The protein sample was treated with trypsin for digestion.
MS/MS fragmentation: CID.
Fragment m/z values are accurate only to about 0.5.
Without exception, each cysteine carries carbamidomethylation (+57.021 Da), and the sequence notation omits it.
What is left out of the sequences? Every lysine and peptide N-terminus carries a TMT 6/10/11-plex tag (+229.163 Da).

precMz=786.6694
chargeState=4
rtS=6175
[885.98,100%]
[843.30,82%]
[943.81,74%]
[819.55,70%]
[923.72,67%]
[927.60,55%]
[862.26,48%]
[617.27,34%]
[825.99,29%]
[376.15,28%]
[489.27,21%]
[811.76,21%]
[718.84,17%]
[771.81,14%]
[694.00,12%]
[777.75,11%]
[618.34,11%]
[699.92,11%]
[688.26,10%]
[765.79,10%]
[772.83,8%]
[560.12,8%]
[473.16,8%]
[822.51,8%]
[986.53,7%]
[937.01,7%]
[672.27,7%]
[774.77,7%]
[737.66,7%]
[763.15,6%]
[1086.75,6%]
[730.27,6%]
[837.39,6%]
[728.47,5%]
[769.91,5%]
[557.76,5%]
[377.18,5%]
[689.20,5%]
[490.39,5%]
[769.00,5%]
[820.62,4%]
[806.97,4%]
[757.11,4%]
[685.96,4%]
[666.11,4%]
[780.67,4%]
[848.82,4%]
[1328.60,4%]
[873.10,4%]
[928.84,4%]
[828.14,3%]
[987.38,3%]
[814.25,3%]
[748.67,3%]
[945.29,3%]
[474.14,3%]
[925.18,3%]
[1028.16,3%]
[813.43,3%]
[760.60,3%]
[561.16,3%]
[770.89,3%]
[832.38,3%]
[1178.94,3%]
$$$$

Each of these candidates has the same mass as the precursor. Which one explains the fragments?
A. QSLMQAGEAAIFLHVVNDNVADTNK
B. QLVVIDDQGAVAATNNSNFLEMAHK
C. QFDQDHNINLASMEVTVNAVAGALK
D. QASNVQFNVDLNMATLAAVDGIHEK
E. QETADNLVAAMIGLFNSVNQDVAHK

C, namely QFDQDHNINLASMEVTVNAVAGALK.

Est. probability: 0.99
Labelled peaks:
* 376.15 = y1
* 377.18 = y1 iso1
* 489.27 = y2
* 490.39 = y2 iso1
* 557.76 = b7^2
* 617.27 = y4
* 618.34 = y4 iso1
* 688.26 = y5
* 689.20 = y5 iso1
* 718.84 = b10-H2O^2
* 730.27 = b4-H2O
* 806.97 = b12^2
* 937.01 = b14^2
* 986.53 = b15^2
* 1178.94 = b19^2